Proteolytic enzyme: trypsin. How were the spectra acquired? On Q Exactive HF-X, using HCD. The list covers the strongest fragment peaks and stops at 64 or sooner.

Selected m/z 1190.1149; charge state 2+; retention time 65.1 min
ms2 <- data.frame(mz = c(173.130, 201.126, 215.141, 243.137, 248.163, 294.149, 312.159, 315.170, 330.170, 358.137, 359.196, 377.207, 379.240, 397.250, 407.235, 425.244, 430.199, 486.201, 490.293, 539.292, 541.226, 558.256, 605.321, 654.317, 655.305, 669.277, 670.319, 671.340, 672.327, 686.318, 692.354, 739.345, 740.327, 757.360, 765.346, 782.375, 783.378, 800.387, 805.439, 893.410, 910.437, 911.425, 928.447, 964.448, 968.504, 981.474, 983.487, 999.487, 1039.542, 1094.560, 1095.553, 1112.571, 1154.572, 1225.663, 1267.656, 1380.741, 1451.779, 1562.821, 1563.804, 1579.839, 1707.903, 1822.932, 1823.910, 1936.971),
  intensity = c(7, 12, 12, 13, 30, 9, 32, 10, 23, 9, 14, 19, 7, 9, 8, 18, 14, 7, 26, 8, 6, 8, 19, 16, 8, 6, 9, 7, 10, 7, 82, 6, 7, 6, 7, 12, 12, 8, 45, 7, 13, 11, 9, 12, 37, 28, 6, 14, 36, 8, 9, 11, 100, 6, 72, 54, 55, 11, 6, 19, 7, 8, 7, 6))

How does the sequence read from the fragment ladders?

Precursor neutral mass is 2378.215 Da (m/z 1190.1149, charge state 2+).

Series: y; read from: C-terminus; start: water plus a proton (19.018):
y2 248.163: +229.145 = a gap that may be K + T (this step gives no order)
y3 377.207: +129.044 = E
y4 490.293: +113.086 = L/I
y5 605.321: +115.028 = D
y6 692.354: +87.033 = S
y7 805.439: +113.085 = L/I
y8 968.504: +163.065 = Y
y9 1039.542: +71.038 = A
y10 1154.572: +115.030 = D
y11 1267.656: +113.084 = L/I
y12 1380.741: +113.085 = L/I
y13 1451.779: +71.038 = A
y14 1579.839: +128.060 = Q
y15 1707.903: +128.064 = Q
y16 1822.932: +115.029 = D
y17 1936.971: +114.039 = N
Subtracting the last y ion from MH+: 442.25 = an unresolved gap

b series, read from the N-terminus, starting from a proton (1.007):
b2 243.137: +242.130 = a gap that may be E + L/I, or K + N (this step gives no order)
b3 330.170: +87.033 = S
b(n) 672.327: +342.157 = an unresolved gap
b(n) 800.387: +128.060 = Q
b(n) 928.447: +128.060 = Q
b(n) 999.487: +71.040 = A
b(n) 1112.571: +113.084 = L/I
b(n) 1225.663: +113.092 = L/I

Across the two ladders, b 330.170 to the complement of y 1936.971: 113.09 = L/I

Together the steps give [242.130]SLNDQQALLDAYLSDLE[229.145], with each open stretch written as its mass. Each L may be isoleucine.

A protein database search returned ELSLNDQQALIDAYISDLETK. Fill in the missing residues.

242.130 Da is EL, whose residues add up to 242.127.
229.145 Da is TK, whose residues add up to 229.143.
Calculated mass 2378.185 Da; observed 2378.215 Da.

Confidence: 99%
Annotation: {"248.163": "y2 +TK", "377.207": "y3 +E", "490.293": "y4 +L", "605.321": "y5 +D", "692.354": "y6 +S", "805.439": "y7 +I", "968.504": "y8 +Y", "1039.542": "y9 +A", "1154.572": "y10 +D", "1267.656": "y11 +I", "1380.741": "y12 +L", "1451.779": "y13 +A", "1579.839": "y14 +Q", "1707.903": "y15 +Q", "1822.932": "y16 +D", "1936.971": "y17 +N", "243.137": "b2 +EL", "330.170": "b3 +S", "672.327": "b6 +LND", "800.387": "b7 +Q", "928.447": "b8 +Q", "999.487": "b9 +A", "1112.571": "b10 +L", "1225.663": "b11 +I", "359.196": "y3-H2O", "1562.821": "y14-NH3", "312.159": "b3-H2O", "425.244": "b4-H2O", "539.292": "b5-H2O", "654.317": "b6-H2O", "655.305": "b6-NH3", "782.375": "b7-H2O", "910.437": "b8-H2O", "911.425": "b8-NH3", "981.474": "b9-H2O", "1094.560": "b10-H2O", "1095.553": "b10-NH3", "215.141": "a2", "173.130": "int. LS-CO", "201.126": "int. LS", "315.170": "int. SLN", "358.137": "int. NDQ", "430.199": "int. SLND", "486.201": "int. NDQQ"}